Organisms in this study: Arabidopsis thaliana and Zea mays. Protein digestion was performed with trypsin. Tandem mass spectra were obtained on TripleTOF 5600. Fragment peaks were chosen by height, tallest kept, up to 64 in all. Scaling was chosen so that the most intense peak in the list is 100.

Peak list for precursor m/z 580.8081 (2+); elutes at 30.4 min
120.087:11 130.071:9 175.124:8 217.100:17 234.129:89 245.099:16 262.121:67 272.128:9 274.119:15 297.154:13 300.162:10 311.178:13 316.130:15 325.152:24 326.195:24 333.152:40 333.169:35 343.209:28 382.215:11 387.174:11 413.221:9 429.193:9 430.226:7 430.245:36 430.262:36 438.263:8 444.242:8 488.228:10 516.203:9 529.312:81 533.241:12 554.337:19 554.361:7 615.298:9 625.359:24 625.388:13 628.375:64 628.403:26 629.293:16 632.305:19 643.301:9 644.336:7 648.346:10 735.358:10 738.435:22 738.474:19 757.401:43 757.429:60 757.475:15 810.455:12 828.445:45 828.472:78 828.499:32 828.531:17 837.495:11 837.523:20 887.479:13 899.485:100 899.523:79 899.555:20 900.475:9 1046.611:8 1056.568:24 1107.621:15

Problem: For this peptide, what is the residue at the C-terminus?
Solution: Arginine, symbol R.

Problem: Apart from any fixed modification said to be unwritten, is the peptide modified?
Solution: No, none.

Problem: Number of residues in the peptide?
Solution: Peptide length = 11 residues.

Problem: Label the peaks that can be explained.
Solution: y1 = 175.124, y3 = 343.209, y4 = 430.245, y5 = 529.312, y6 = 628.375, y7 = 757.429, y8 = 828.445, y9 = 899.485, b2 = 262.121, b3 = 333.152, b5 = 533.241, b6 = 632.305, y3-17 = 326.195, y4-17 = 413.221, y8-18 = 810.455, b2-17 = 245.099, b3-17 = 316.130, b4-17 = 387.174, b5-17 = 516.203, b6-17 = 615.298, a2 = 234.129, int. AAE = 272.128, y9 isotope = 900.475

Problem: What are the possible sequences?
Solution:
- NFAAEVVSPAR (confidence 0.99)

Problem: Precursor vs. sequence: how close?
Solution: +2.6 ppm, based on a calculated m/z of 580.8066.

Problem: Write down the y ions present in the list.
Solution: y1, y3, y4, y5, y6, y7, y8 and y9.

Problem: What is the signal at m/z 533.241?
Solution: At m/z 533.241 the ion is b5, which denotes the first 5 residues (NFAAE), charge 1+.

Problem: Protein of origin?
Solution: Cytochrome P450 family 87 subfamily A polypeptide 6 (LOC100285285, C0PH19, Zea mays), residues 140 to 150 (other genes whose proteins hold it: 1).